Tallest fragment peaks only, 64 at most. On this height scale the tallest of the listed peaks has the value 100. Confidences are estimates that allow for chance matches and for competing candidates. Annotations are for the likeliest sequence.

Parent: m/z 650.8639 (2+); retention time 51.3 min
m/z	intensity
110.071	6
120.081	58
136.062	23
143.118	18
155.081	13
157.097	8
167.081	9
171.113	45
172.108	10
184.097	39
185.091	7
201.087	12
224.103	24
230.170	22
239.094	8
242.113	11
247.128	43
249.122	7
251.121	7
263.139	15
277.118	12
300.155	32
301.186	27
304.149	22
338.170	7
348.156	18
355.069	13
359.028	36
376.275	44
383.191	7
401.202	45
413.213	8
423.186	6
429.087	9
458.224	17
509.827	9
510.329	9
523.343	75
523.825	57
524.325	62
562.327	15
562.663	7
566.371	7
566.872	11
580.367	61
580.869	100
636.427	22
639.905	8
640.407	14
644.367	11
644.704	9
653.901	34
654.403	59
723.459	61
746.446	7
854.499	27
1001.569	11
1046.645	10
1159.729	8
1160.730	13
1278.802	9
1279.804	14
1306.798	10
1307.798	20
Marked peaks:
376.275  y1
523.343  y2
636.427  y3
723.459  y4
854.499  y5
1001.569  y6
171.113  b2
300.155  b3
143.118  a2
348.156  internal-AEF
120.081  imm. F
230.170  whole tag
Likeliest peptide: VAEFMSLFK(+229.16)
Reliability: 0.99
PTMs: a TMT 6/10/11-plex tag on K9; Calculated monoisotopic mass: 1299.7100 Da; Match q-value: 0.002; Taxon: Oceanidesulfovibrio marinus; Residues whose order the peaks leave open: V1-A2

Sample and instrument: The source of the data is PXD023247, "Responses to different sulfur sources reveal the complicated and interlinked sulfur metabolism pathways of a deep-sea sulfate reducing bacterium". Derived from Oceanidesulfovibrio marinus. Recorded for this sample: run type: fraction series; strain: CS1; material: cells. Digestion protease: trypsin. Run on Q Exactive Plus, fragmented with HCD.